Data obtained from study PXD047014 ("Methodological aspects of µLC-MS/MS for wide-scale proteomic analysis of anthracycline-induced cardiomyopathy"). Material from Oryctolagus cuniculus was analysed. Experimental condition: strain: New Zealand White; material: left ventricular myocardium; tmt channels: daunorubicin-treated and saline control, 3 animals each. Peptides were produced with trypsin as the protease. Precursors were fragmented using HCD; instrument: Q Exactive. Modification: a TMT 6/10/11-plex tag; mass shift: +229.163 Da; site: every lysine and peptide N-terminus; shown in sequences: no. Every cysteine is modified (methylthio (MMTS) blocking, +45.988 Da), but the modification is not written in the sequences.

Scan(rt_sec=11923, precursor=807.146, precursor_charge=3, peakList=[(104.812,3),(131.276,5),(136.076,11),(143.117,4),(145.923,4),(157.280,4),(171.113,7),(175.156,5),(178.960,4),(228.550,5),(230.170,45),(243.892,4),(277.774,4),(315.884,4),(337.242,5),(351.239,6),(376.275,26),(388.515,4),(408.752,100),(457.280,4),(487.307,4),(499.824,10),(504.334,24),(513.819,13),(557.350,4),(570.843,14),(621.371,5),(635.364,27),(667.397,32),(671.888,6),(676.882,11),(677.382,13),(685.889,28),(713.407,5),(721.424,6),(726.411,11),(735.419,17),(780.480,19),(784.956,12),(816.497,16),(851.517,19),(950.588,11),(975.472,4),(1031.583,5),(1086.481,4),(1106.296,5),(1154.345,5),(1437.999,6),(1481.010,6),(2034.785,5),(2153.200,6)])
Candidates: {"NKDPLNETVVALYQK": 0.99}
PTMs: only the fixed ones
Molecular formula: C101[13C]12H186N23[15N]3O31
Calculated mass: 2418.4091 Da
Neutral mass: 2418.416 Da
Fragment assignments: [(408.752, "b3++"), (230.170, "cleaved tag"), (667.397, "y3+"), (685.889, "b8++"), (635.364, "b7++"), (376.275, "y1+"), (504.334, "y2+"), (780.480, "y4+"), (851.517, "y5+"), (735.419, "b9++"), (816.497, "b3+"), (570.843, "b6++"), (677.382, "b8-H2O++ 13C"), (513.819, "b5++"), (784.956, "b10++"), (726.411, "b9-H2O++"), (136.076, "immonium Y"), (950.588, "y6+"), (676.882, "b8-H2O++"), (171.113, "VA internal"), (351.239, "b2++"), (457.280, "b4++"), (487.307, "y2-NH3+"), (143.117, "VA-CO internal")]